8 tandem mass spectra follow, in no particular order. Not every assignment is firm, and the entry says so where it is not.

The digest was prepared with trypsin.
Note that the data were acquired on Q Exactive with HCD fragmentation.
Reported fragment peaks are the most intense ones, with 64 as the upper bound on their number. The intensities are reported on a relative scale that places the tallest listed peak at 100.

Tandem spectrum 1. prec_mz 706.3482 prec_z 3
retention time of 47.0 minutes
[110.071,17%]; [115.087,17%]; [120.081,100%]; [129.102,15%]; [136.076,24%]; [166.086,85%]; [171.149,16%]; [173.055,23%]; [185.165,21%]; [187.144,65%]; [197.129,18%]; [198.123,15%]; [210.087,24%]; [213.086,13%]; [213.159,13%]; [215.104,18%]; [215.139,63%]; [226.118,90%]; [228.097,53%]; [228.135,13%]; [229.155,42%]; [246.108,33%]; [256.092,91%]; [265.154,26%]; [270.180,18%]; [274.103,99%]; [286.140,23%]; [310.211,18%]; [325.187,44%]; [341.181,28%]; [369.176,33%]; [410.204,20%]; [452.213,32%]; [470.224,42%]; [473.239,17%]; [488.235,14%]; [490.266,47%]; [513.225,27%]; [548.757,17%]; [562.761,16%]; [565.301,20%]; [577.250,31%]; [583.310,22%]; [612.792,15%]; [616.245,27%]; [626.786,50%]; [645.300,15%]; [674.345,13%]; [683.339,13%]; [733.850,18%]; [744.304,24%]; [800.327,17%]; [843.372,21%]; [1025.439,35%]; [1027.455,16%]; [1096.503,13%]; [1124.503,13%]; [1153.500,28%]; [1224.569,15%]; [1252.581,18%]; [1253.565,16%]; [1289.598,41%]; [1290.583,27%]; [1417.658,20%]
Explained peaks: 110.07 H immonium | 120.08 F immonium | 166.09 y1 | 173.06 b2 | 226.12 int GAP | 228.14 int VGA | 246.11 a3 | 256.09 b3-H2O | 265.15 y2 | 270.18 int LVG | 274.10 b3 | 325.19 int PQV | 369.18 b4-H2O | 410.20 int PSPQ | 470.22 b5-H2O | 473.24 y4-NH3 | 488.24 b5 | 490.27 y4 | 583.31 b6-H2O | 616.25 int PEHDH | 645.30 y11^2 | 674.35 y6 | 1289.60 y11 | 1417.66 y13
Proposed sequence: DGTLTLVGAPEHDHPSPQVF, 0.90
Elemental formula: C94H141N25O31 | Precursor neutral mass: 2116.023 Da

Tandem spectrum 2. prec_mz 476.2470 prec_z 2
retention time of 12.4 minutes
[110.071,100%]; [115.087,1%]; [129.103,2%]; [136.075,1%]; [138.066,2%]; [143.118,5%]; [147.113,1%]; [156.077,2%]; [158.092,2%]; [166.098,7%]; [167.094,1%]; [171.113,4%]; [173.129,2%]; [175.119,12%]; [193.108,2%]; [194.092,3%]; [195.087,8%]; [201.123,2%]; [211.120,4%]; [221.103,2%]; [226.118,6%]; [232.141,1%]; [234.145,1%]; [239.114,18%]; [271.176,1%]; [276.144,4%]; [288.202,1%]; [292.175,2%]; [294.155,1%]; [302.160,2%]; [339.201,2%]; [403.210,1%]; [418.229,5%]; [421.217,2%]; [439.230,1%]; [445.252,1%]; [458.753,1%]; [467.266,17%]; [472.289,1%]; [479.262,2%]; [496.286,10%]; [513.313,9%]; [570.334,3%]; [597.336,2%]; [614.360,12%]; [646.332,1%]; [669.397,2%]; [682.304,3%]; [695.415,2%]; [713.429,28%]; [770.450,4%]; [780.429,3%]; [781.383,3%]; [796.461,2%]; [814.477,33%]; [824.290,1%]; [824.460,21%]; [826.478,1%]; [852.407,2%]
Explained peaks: 129.10 y1-H2O | 143.12 a2 | 147.11 y1 | 171.11 b2 | 234.15 y2 | 418.23 y4 | 682.30 y6 | 781.38 y7 | 852.41 y8
Proposed sequence: VAVTM[+31.9898]PSSK, 0.40
Precursor neutral mass: 950.479 Da

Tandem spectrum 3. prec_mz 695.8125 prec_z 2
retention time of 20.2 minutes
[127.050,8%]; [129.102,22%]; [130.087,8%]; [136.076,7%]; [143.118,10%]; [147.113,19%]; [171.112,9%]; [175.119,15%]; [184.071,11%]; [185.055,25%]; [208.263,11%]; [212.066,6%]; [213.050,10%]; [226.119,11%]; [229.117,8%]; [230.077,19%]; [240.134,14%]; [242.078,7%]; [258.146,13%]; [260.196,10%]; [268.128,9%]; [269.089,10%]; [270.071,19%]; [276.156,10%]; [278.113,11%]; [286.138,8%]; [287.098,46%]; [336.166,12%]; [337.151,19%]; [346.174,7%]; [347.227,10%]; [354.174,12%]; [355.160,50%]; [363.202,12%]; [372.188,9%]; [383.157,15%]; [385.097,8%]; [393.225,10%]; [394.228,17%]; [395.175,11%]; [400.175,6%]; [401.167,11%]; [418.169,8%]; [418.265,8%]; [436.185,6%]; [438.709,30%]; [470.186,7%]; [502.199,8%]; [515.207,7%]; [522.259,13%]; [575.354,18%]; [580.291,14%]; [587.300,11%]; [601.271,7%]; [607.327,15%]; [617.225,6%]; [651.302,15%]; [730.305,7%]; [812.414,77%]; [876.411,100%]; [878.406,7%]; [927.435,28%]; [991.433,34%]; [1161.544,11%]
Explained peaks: 129.10 y1-H2O | 130.09 y1-NH3 | 147.11 y1 | 212.07 b2-H2O | 213.05 b2-NH3 | 230.08 b2 | 258.15 y2-H2O | 269.09 b3-H2O | 270.07 b3-NH3 | 276.16 y2 | 286.14 int N[+0.9840]GI | 287.10 b3 | 337.15 int PQE-H2O | 355.16 int PQE | 383.16 b4-NH3 | 401.17 int N[+0.9840]GID | 438.71 y7^2 | 470.19 int DPQE | 502.20 int PQEM[+15.9949] | 515.21 b5 | 522.26 y4 | 587.30 y5-CH4SO | 651.30 y5 | 730.31 int PQEM[+15.9949]VE | 812.41 y7-CH4SO | 876.41 y7 | 927.44 y8-CH4SO | 991.43 y8 | 1161.54 y10
Proposed sequence: NN[+0.9840]GIDPQEM[+15.9949]VEK, 0.90; or N[+0.9840]NGIDPQEM[+15.9949]VEK, 0.05
The fragments leave the site open.
Elemental formula: C56H91N15O24S | Precursor neutral mass: 1389.610 Da

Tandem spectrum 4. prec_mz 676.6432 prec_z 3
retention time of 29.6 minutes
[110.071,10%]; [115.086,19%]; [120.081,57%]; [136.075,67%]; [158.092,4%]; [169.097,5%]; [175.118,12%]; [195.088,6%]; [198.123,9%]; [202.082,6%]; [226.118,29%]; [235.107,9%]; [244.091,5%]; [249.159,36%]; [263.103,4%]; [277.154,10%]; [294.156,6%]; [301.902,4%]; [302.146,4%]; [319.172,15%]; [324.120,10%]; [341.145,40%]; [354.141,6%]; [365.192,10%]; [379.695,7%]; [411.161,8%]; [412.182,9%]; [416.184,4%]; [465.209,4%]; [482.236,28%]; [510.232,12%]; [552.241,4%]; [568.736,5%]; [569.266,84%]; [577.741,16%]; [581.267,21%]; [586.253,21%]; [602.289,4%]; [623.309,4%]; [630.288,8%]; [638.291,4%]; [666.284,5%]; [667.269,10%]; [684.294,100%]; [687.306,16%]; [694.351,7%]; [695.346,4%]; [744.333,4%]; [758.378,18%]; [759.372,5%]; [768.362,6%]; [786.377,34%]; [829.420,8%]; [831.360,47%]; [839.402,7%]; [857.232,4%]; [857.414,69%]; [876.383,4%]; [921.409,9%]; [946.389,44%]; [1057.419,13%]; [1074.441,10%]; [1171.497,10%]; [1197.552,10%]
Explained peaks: 110.07 H immonium | 120.08 F immonium | 136.08 Y immonium | 158.09 y1-NH3 | 169.10 int AP | 175.12 y1 | 195.09 int HG | 198.12 int PQ-CO | 226.12 int PQ | 235.11 int DF-CO | 244.09 int QD | 249.16 a2 | 263.10 int DF | 277.15 b2 | 294.16 int HGV | 302.15 y3-NH3 | 319.17 y3 | 341.15 int PQD | 354.14 int SEH | 365.19 int HGVA | 411.16 int SEHG | 412.18 int APQD | 416.18 y7^2 | 465.21 y4-NH3 | 482.24 y4 | 552.24 y5-NH3 | 569.27 y5 | 577.74 y10-NH3^2 | 586.25 y10^2 | 602.29 a5 | 630.29 b5 | 666.28 y6-H2O | 667.27 y6-NH3 | 684.29 y6 | 687.31 b6 | 758.38 a7 | 786.38 b7 | 829.42 a8 | 831.36 y7 | 839.40 b8-H2O | 857.41 b8 | 876.38 y16^2 | 946.39 y8 | 1057.42 y9-NH3 | 1074.44 y9 | 1171.50 y10 | 1197.55 b11
Proposed sequence: YLSEHGVAPQDFN[+0.9840]SYGSR, 0.99
Elemental formula: C89H126N24O31 | Precursor neutral mass: 2026.908 Da

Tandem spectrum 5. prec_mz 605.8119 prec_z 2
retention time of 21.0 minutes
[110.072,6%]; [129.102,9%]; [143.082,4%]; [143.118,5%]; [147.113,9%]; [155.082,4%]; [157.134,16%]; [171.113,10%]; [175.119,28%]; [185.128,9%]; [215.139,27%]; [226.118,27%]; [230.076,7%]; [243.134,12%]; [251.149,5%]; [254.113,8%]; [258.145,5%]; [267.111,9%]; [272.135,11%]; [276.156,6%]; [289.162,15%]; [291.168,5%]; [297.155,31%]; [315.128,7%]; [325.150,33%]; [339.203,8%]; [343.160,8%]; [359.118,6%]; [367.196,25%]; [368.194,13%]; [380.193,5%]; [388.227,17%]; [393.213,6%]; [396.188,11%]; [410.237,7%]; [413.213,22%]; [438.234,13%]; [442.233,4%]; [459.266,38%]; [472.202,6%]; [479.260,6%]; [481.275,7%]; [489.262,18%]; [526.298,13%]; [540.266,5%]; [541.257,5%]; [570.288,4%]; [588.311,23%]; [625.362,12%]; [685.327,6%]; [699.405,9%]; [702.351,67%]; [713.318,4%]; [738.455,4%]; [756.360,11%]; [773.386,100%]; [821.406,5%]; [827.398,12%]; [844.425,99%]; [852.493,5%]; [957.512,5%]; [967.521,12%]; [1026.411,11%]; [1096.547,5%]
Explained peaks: 143.08 int AA | 143.12 int AV-CO | 157.13 int IA-CO | 171.11 int AV | 175.12 y1 | 185.13 int IA | 226.12 a3 | 254.11 b3 | 272.14 y2-NH3 | 289.16 y2 | 315.13 int ANE | 339.20 a4 | 367.20 b4 | 388.23 y3 | 410.24 a5 | 438.23 b5 | 459.27 y4 | 479.26 y9^2 | 588.31 y5 | 685.33 y6-NH3 | 702.35 y6 | 756.36 y7-NH3 | 773.39 y7 | 827.40 y8-NH3 | 844.43 y8 | 957.51 y9
Proposed sequence: D[-18.0106]GVIAANEAVNR, 0.85
Elemental formula: C50H83N17O18 | Precursor neutral mass: 1209.609 Da

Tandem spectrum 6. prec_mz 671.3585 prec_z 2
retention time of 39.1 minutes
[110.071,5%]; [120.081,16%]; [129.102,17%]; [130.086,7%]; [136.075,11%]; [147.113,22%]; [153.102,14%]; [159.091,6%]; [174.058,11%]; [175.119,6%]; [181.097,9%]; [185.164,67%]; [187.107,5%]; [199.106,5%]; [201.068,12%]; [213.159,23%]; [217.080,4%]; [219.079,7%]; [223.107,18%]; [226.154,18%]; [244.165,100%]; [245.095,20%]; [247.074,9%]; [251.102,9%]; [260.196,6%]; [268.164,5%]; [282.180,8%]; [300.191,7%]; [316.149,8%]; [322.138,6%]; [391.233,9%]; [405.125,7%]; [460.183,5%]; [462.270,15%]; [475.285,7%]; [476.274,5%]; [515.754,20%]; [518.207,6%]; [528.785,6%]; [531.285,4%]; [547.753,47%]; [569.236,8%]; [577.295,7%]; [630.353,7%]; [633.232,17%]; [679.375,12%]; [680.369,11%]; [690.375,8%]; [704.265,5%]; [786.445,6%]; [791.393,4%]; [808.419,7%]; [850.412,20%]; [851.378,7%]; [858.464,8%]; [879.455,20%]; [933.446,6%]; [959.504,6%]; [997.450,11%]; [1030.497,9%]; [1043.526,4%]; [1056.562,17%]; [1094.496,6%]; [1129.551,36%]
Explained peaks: 120.08 F immonium | 129.10 y1-H2O | 130.09 y1-NH3 | 136.08 Y immonium | 147.11 y1 | 185.16 a2 | 213.16 b2 | 260.20 y2 | 282.18 b3-H2O | 300.19 b3 | 322.14 int SYA | 475.29 y4 | 679.38 y6 | 791.39 y7-NH3 | 808.42 y7 | 879.46 y8 | 1129.55 y10
Proposed sequence: IVSYAQ[+0.9840]GFSQLK, 0.80; or IVSYAQGFSQ[+0.9840]LK, 0.15
The fragments leave the site open.
Precursor neutral mass: 1340.702 Da

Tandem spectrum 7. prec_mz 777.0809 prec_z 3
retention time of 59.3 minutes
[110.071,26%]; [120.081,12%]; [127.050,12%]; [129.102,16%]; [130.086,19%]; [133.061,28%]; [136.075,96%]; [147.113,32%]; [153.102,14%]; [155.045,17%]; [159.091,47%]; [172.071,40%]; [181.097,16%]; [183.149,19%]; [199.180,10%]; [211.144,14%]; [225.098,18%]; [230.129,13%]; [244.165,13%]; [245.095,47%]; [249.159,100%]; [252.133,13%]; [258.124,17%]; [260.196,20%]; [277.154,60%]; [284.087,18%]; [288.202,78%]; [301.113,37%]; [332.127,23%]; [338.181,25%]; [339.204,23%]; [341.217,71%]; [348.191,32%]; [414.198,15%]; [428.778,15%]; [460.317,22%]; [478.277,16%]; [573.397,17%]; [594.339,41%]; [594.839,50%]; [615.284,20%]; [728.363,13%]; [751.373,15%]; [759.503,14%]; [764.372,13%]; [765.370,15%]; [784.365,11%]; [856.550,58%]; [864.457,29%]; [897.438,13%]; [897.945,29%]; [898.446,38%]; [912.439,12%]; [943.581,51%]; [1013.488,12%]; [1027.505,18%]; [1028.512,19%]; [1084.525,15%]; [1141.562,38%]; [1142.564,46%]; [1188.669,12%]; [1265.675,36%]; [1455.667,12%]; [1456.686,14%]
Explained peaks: 110.07 H immonium | 129.10 y1-H2O | 130.09 y1-NH3 | 136.08 Y immonium | 147.11 y1 | 155.05 b2-NH3 | 172.07 b2 | 260.20 y2 | 284.09 b3-NH3 | 301.11 b3 | 332.13 int PM[+15.9949]S | 338.18 int ISH | 414.20 b4 | 428.78 y8^2 | 460.32 y4 | 573.40 y5 | 594.34 y11^2 | 594.84 y11^2 M+1 | 615.28 int PM[+15.9949]SPSV | 751.37 b7 | 759.50 y7 | 856.55 y8 | 864.46 b8 | 943.58 y9 | 1141.56 b10 | 1142.56 b10 M+1 | 1455.67 b13-NH3
Proposed sequence: GNELISHLYNPM[+15.9949]SPSVLSLIK at M+1, 0.95
Elemental formula: C104H170N26O32S | Precursor neutral mass: 2328.221 Da (M+1 peak)

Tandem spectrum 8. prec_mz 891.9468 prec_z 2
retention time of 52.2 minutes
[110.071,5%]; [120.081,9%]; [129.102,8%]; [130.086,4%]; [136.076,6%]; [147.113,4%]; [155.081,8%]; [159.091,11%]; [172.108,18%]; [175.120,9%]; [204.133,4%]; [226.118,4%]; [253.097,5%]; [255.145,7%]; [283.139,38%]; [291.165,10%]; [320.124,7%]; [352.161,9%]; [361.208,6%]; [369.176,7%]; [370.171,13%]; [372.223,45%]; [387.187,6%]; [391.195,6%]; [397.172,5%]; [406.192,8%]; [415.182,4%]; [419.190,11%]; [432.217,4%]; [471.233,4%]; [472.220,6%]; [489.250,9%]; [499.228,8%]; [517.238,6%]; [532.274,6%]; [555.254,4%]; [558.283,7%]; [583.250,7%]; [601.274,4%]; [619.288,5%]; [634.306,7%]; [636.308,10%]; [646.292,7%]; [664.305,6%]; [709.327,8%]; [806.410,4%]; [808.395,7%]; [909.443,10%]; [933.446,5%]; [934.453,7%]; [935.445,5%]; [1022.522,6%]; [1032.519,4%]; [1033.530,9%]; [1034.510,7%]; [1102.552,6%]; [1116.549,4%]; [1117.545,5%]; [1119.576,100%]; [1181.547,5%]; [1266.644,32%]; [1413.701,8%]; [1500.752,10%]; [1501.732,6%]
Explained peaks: 120.08 F immonium | 136.08 Y immonium | 155.08 b2 | 175.12 y1 | 255.15 a3 | 283.14 b3 | 352.16 b4-H2O | 370.17 b4 | 432.22 y3 | 499.23 b5-H2O | 517.24 b5 | 636.31 a6 | 646.29 b6-H2O | 664.31 b6 | 709.33 y5 | 808.40 y6 | 909.44 y7 | 1022.52 y8 | 1102.55 y9-NH3 | 1119.58 y9 | 1266.64 y10 | 1413.70 y11 | 1500.75 y12
Proposed sequence: PGQSFFPLTVNYQER, 0.99
Elemental formula: C82H119N21O24 | Precursor neutral mass: 1781.879 Da